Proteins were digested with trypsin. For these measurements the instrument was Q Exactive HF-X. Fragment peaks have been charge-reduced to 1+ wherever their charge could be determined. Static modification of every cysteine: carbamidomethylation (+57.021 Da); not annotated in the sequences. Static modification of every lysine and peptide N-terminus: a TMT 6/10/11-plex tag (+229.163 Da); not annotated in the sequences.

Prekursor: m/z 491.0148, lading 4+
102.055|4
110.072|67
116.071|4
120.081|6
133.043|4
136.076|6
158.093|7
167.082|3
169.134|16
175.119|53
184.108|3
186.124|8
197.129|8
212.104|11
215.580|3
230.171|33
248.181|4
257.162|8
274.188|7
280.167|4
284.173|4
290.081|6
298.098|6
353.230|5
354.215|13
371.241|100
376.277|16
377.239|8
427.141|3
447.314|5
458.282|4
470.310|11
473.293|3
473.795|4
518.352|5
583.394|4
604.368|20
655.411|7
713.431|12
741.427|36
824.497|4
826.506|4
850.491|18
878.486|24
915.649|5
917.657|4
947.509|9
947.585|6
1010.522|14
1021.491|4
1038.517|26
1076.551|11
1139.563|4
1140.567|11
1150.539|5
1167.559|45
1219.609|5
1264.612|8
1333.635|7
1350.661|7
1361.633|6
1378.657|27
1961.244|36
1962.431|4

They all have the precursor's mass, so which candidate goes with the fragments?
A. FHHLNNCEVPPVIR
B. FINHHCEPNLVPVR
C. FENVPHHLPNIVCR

FINHHCEPNLVPVR, candidate B. b and y ions that find a matching peak: 3 for A, 14 for B and 2 for C.

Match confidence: 99%
Ions assigned:
| m/z | ion |
|---|---|
| 175.119 | y1 |
| 274.188 | y2 |
| 371.241 | y3 |
| 186.124 | y3++ |
| 470.310 | y4 |
| 583.394 | y5 |
| 377.239 | b1 |
| 604.368 | b3 |
| 741.427 | b4 |
| 878.486 | b5 |
| 1038.517 | b6 |
| 1167.559 | b7 |
| 1264.612 | b8 |
| 1378.657 | b9 |
| 158.093 | y1-NH3 |
| 257.162 | y2-NH3 |
| 353.230 | y3-H2O |
| 354.215 | y3-NH3 |
| 1021.491 | b6-NH3 |
| 1150.539 | b7-NH3 |
| 1361.633 | b9-NH3 |
| 713.431 | a4 |
| 850.491 | a5 |
| 1010.522 | a6 |
| 1139.563 | a7 |
| 1350.661 | a9 |
| 169.134 | int(VP-CO) |
| 184.108 | int(PN-CO) |
| 197.129 | int(VP) |
| 212.104 | int(PN) |
| 290.081 | int(CE) |
| 298.098 | int(HC) |
| 427.141 | int(HCE) |
| 102.055 | imm(E) |
| 110.072 | imm(H) |
| 120.081 | imm(F) |
| 133.043 | imm(C(cam)) |
| 230.171 | tag ion |